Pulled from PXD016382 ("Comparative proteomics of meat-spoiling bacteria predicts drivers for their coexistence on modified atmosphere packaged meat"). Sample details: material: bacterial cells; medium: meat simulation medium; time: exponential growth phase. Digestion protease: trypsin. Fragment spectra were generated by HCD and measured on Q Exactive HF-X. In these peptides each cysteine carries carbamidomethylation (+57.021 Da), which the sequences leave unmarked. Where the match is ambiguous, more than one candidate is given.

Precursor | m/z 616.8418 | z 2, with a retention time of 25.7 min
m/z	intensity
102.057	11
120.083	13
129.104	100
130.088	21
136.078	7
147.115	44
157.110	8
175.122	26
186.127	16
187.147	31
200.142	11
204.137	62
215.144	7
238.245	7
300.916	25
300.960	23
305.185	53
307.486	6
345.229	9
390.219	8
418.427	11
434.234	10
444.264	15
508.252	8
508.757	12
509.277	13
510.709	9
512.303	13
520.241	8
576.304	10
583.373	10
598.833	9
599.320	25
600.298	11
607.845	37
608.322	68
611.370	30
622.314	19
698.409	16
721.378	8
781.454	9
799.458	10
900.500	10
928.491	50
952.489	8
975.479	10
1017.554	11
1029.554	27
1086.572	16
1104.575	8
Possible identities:
#1 RNGALVSTETGK [0.99]
Mods: none | Share of listed intensity explained: 65% | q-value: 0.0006 | Order not shown by the fragments: R1-L5
Peak labels: y1-H2O (129.10), p-NH3 2+ (608.32), y2 (204.14), y3 (305.19), b9 (928.49), y1 (147.12), p-H2O 2+ (607.85), b6 (611.37), b10 (1029.55), y1-NH3 (130.09), y6 (622.31), y2-H2O (186.13), b7 (698.41), b11 (1086.57), b5 (512.30), imm E (102.06), a9 (900.50), a6 (583.37), b8 (799.46), y4 (434.23), b8-H2O (781.45), y7 (721.38)